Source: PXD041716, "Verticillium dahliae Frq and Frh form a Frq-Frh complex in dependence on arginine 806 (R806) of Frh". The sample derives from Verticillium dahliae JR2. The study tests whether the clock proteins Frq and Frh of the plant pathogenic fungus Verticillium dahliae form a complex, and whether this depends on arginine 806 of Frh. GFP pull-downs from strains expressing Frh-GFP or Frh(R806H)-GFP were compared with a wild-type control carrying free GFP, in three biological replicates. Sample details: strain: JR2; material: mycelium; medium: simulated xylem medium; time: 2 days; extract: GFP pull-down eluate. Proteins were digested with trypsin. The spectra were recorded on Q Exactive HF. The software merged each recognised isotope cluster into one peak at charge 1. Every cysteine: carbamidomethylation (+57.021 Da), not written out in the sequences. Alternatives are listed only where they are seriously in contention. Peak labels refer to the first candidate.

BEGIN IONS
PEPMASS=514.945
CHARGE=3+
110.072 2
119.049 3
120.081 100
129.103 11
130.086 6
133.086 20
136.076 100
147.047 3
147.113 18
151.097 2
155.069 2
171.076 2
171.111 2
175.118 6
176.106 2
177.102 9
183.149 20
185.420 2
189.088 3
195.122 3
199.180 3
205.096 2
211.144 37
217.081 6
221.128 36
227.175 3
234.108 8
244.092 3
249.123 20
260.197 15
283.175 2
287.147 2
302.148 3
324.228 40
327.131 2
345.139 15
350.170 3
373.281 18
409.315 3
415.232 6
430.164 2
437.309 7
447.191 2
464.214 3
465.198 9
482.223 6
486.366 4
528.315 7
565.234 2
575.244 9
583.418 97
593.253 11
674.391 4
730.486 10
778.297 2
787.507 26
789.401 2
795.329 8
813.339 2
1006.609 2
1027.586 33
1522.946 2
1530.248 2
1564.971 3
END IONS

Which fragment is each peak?
147.113 is y1 +K, 260.197 is y2 +I, 373.281 is y3 +I, 486.366 is y4 +I, 583.418 is y5 +P, 730.486 is y6 +F, 787.507 is y7 +G, 249.123 is b2 +TF, 350.170 is b3 +T, 465.198 is b4 +D, 593.253 is b5 +Q, 813.339 is b7 +YG, 129.103 is y1-18, 130.086 is y1-17, 447.191 is b4-18, 575.244 is b5-18, 795.329 is b7-18, 221.128 is a2, 177.102 is int(GF-28), 183.149 is int(PI-28), 189.088 is int(TD-28), 199.180 is int(II-28), 205.096 is int(GF), 211.144 is int(PI), 217.081 is int(TD), 227.175 is int(II), 244.092 is int(DQ), 302.148 is int(GFP), 324.228 is int(PII), 327.131 is int(TDQ-18), 345.139 is int(TDQ), 415.232 is int(GFPI), 437.309 is int(PIII), 120.081 is immonium F, 136.076 is immonium Y

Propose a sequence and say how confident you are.
TFTDQYGFPIIIK
Assignment confidence: near certain

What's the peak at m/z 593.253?
Peak m/z 593.253 -> b5: the first 5 residues (TFTDQ), charge 1+.

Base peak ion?
The peak at m/z 120.081 comes from immonium F, that is, the immonium ion of phenylalanine.

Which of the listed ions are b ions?
b2, b3, b4, b5 and b7.